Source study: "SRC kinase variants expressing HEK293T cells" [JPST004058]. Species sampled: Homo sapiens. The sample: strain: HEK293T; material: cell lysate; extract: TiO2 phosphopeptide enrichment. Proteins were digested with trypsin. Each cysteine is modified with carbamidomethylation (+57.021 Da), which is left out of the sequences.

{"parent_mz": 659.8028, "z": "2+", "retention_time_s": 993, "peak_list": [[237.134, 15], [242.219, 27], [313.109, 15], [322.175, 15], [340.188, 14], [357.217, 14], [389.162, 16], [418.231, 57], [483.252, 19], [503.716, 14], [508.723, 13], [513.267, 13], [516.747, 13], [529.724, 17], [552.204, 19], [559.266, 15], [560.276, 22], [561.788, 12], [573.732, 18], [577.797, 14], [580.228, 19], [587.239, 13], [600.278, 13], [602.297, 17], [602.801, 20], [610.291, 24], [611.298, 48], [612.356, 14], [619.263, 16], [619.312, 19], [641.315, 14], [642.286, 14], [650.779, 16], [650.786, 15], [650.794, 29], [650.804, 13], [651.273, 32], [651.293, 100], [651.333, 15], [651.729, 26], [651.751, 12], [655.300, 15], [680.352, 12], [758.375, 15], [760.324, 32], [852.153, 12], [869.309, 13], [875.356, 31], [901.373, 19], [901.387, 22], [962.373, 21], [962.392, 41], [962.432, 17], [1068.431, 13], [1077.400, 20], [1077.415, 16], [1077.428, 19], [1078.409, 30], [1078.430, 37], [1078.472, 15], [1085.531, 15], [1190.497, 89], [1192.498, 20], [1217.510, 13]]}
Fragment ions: b3-NH3+ = 340.188 | b3+ = 357.217 | y4+ = 418.231 | b5+ = 559.266 | y10-NH3++ = 587.239 | b6-NH3+ = 641.315 | precursor-H2O++ = 650.794 | precursor-NH3++ = 651.293 | y6+ = 760.324 | y7+ = 875.356 | b7+ = 901.373 | y8+ = 962.392 | b9-NH3+ = 1068.431 | y9+ = 1077.415 | y10+ = 1190.497
First choice: KLDSDVY[Phospho]PSSK
Estimated probability: 99%
Mods: phosphorylation on Y7
Molecular formula: C54H88N13O23P
Calculated mass: 1317.5854 Da
Error: +4.3 ppm
Share of listed intensity explained: 36%
Backbone bonds with an ion: 6 of 10
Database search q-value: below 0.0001
Protein match: Glutamine and serine-rich protein 1 (QSER1, Q2KHR3)
Protein positions: 549-559
Observed mass: 1317.591 Da